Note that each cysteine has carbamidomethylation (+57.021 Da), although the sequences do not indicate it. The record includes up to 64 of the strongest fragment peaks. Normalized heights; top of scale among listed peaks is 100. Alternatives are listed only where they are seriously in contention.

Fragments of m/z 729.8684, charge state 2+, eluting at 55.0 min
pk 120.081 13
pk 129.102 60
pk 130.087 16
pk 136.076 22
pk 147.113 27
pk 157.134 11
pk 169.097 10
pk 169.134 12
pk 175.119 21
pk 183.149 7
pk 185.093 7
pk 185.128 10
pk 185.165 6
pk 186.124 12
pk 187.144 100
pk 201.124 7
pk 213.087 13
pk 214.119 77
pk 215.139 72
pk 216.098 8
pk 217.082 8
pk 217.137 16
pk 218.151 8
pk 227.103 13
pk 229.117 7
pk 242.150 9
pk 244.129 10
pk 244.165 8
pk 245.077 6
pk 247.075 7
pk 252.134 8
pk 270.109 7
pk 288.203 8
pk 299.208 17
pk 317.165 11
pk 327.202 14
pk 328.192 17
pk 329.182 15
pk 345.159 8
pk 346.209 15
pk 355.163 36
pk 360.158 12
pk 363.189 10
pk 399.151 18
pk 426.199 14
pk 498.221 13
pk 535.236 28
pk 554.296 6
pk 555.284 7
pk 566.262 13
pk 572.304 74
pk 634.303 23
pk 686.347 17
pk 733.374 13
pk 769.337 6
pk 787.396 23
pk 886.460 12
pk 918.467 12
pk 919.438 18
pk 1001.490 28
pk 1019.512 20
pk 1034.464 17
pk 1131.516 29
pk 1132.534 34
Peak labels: 129.102 y(1)-H2O; 130.087 y(1)-NH3; 147.113 y(1); 186.124 a(3); 201.124 y(2)-NH3; 214.119 b(3); 218.151 y(2); 299.208 a(4); 327.202 b(4); 329.182 y(3)-NH3; 346.209 y(3); 355.163 int. PEQ; 360.158 int. IMD; 426.199 int. PEQA; 554.296 y(5)-H2O; 572.304 y(5); 686.347 y(6); 787.396 y(7); 886.460 y(8); 1001.490 y(9); 1132.534 y(10)
Sequences that fit:
1) GGVIMDVTNPEQAK (near certain)
Matched intensity: 43%; Source protein: Pyridoxal 5'-phosphate synthase subunit PdxS (pdxS, Q73QI7); Location: 9-22; Observed mass: 1457.722 Da; Order not fixed by the main ion series: G1-V3, P10-E11

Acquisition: Taxonomy: Treponema denticola ATCC 35405. Label-free proteomics of Treponema denticola outer membrane vesicles and cellular fractions to localise outer membrane proteins and lipoproteins. Whole cell samples are compared with other fractions across replicates. Sample conditions: strain: ATCC 35405. The peptides result from digestion with trypsin. The mass spectrometer used was Q Exactive, with HCD as the fragmentation method.